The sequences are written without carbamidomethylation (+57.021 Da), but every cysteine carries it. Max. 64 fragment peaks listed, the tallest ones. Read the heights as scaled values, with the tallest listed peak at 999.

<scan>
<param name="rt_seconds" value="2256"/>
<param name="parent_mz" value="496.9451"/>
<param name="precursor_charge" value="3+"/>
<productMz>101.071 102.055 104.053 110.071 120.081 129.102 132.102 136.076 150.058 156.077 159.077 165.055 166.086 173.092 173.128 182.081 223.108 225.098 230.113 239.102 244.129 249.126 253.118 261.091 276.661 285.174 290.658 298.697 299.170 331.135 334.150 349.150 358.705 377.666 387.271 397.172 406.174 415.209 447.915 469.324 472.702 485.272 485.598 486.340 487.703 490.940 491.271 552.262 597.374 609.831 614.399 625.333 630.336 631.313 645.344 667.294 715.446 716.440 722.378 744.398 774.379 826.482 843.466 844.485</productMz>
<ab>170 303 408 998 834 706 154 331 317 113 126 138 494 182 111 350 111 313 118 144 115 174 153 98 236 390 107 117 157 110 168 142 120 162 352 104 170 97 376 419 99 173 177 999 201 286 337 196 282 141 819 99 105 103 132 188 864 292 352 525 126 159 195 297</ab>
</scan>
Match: KKQEMETQVRVL, probability 0.99
Modified residues: none
Elemental formula: C63H113N19O20S
Calculated mass: 1487.8130 Da
Intensity explained: 37%
Bonds covered: 7 of 11
Protein: Huntingtin-interacting protein 1-related protein (HIP1R, O75146)
Precursor neutral mass: 1487.813 Da
Ions assigned:
486.340	y4
715.446	y6
614.399	y5
129.102	b2^2
104.053	imm. M
387.271	y3
491.271	precursor-NH3^3
102.055	imm. E
844.485	y7
490.940	precursor-H2O^3
597.374	y5-NH3
101.071	imm. Q
826.482	y7-H2O
132.102	y1
645.344	b5
774.379	b6

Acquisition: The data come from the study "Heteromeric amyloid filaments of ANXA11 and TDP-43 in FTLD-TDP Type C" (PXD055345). Sample organism: Homo sapiens. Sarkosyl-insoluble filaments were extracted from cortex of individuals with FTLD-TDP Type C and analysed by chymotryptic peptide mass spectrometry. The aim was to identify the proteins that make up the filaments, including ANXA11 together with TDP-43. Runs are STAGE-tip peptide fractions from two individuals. The sample: material: prefrontal cortex, sarkosyl-insoluble filament extract; clinical group: FTLD-TDP type C; extract: sarkosyl-insoluble, chymotrypsin digest; fraction: 2. Proteins were proteolysed with chymotrypsin. Mass spectrometer: Q Exactive Plus. Fragmentation method: HCD.